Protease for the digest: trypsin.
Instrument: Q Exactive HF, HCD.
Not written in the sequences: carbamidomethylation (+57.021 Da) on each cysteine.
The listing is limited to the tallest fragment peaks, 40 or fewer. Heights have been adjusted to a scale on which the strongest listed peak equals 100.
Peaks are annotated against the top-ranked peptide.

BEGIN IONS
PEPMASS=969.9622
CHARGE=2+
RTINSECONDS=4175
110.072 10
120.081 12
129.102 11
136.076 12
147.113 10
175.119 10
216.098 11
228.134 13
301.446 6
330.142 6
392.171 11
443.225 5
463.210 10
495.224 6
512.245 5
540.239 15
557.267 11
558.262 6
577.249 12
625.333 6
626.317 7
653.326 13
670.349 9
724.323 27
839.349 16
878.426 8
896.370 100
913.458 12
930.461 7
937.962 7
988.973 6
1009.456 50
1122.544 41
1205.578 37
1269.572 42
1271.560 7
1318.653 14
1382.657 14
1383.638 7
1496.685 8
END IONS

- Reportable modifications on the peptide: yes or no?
  Yes, record oxidation on M7.

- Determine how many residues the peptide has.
  It contains 17 residues.

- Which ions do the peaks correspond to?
    175.119 y(1)+ +R
  392.171 y(3)+ +GC
  463.210 y(4)+ +A
  577.249 y(5)+ +N
  724.323 y(6)+ +F
  839.349 y(7)+ +D
  896.370 y(8)+ +G
  1009.456 y(9)+ +L
  1122.544 y(10)+ +L
  1269.572 y(11)+ +M[Oxidation]
  1382.657 y(12)+ +I
  1496.685 y(13)+ +N
  228.134 b(2)+ +LN
  443.225 b(4)+ +TN
  557.267 b(5)+ +N
  670.349 b(6)+ +I
  930.461 b(8)+ +M[Oxidation]L
  1205.578 y(11)-CH4SO+
  1318.653 y(12)-CH4SO+
  540.239 b(5)-NH3+
  653.326 b(6)-NH3+
  913.458 b(8)-NH3+
  937.962 precursor-CH4SO++
  216.098 internal NT
  330.142 internal NTN
  120.081 imm. F

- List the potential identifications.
  LNTNNIM[Oxidation]LLGDFNAGCR, 99%

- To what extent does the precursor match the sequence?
  Referenced to the computed m/z of 969.9617, the error is +0.6 ppm.

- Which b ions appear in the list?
  b2, b4, b5, b6 and b8.